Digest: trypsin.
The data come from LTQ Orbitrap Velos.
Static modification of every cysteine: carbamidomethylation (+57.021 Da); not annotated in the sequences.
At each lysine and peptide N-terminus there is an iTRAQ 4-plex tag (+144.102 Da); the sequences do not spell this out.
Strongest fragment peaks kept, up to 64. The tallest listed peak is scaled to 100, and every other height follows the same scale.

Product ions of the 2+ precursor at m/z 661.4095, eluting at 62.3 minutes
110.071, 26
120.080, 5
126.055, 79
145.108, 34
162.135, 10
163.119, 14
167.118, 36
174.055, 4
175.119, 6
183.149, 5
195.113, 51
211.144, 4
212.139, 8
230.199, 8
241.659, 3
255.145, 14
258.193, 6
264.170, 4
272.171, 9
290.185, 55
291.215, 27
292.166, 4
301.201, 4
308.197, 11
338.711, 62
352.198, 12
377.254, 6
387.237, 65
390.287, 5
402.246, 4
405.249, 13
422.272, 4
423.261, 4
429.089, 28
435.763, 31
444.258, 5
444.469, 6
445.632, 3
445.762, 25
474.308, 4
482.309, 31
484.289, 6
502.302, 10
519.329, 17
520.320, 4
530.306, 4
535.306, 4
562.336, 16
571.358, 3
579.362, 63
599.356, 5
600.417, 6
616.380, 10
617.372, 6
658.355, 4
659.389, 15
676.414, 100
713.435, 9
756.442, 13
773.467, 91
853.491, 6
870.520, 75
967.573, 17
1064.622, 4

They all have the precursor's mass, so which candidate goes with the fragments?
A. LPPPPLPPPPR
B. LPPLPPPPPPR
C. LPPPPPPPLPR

Candidate C.

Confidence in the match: 99%
Peak identities: 676.414 [y6]; 773.467 [y7]; 870.520 [y8]; 387.237 [y7++]; 579.362 [y5]; 338.711 [y6++]; 290.185 [y5++]; 195.113 [int. PP]; 167.118 [int. PP-CO]; 145.108 [tag ion]; 482.309 [y4]; 435.763 [y8++]; 967.573 [y9]; 562.336 [y5-NH3]; 659.389 [y6-NH3]; 255.145 [y2-NH3]; 405.249 [int. PPPL]; 756.442 [y7-NH3]; 308.197 [int. PPL]; 502.302 [int. PPPPL]; 272.171 [y2]; 230.199 [a1]; 175.119 [y1]; 853.491 [y8-NH3]; 484.289 [y9++]; 258.193 [b1]; 183.149 [int. PL-CO]; 599.356 [int. PPPPPL]; 1064.622 [y10]; 211.144 [int. PL]; 292.166 [int. PPP]